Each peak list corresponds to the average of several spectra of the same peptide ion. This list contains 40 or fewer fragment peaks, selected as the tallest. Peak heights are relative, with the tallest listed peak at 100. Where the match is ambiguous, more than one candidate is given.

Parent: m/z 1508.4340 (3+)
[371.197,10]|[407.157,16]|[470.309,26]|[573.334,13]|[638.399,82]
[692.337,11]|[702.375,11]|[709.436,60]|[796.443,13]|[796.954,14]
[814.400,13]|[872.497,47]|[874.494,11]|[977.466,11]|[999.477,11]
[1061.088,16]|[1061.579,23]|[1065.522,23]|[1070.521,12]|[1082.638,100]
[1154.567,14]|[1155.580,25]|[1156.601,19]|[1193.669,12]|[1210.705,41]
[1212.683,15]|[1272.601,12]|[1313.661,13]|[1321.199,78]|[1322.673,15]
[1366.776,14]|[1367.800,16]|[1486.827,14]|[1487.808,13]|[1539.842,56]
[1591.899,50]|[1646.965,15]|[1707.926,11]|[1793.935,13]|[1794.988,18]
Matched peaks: 470.309 -> y4, 638.399 -> y6, 709.436 -> y7, 872.497 -> y8, 1082.638 -> y10, 1210.705 -> y11, 1366.776 -> y13, 1591.899 -> y15, 796.443 -> y15^2, 1793.935 -> y17, 814.400 -> b9, 999.477 -> b11, 1070.521 -> b12, 1272.601 -> b14, 1193.669 -> y11-17, 796.954 -> y15^2 M+1, 1367.800 -> y13 M+1
Suggested sequence: AAAQQTSGVNAAMAYGTDGPVAALGLQ[+0.9840]TLSDPQGVQPIYAPAPVVR [65%] / AAAQQTSGVN[+0.9840]AAMAYGTDGPVAALGLQTLSDPQGVQPIYAPAPVVR [25%]
Same sequence; the site is what is uncertain.
Protein match: Glycine betaine-binding protein YehZ (yehZ, P33362) | Protein's organism: Escherichia coli

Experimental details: The sample material stems from Escherichia coli. MS2 fragmentation method: HCD.